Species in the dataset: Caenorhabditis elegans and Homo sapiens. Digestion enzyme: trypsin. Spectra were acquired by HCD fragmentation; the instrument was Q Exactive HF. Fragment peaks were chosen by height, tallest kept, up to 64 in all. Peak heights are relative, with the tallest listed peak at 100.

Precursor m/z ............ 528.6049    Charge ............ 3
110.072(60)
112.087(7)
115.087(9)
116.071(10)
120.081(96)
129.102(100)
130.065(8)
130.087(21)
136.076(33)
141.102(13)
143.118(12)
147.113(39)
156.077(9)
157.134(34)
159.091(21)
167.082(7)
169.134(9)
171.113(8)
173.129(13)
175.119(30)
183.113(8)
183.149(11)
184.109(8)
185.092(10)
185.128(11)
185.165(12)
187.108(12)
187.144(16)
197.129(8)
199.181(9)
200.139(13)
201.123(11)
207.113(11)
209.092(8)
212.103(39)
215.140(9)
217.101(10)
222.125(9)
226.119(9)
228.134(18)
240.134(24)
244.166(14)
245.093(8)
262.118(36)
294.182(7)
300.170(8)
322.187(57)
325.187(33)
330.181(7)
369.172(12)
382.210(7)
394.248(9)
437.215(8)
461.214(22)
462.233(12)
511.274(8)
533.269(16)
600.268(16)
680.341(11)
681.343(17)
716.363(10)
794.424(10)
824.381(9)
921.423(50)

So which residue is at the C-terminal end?
R (arginine).

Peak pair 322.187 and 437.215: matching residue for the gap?
The spacing of 115.028 matches aspartate (D), whose residue mass is 115.027.

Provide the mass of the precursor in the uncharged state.
The calculation (m/z − 1.00728) × 3 returns 1582.793 Da.

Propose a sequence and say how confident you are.
[-17.0265]-QKPNLVPSHYDFR
Probability: 0.99

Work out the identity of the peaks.
Imm-H = 110.072 | Imm-R-17 = 112.087 | Imm-F = 120.081 | Imm-Y = 136.076 | y(1) = 175.119 | b(2)-18 = 222.125 | b(4)^2 = 226.119 | b(2) = 240.134 | y(2) = 322.187 | internal-PNL = 325.187 | y(5)^2 = 369.172 | y(3) = 437.215 | y(7)^2 = 461.214 | y(7) = 921.423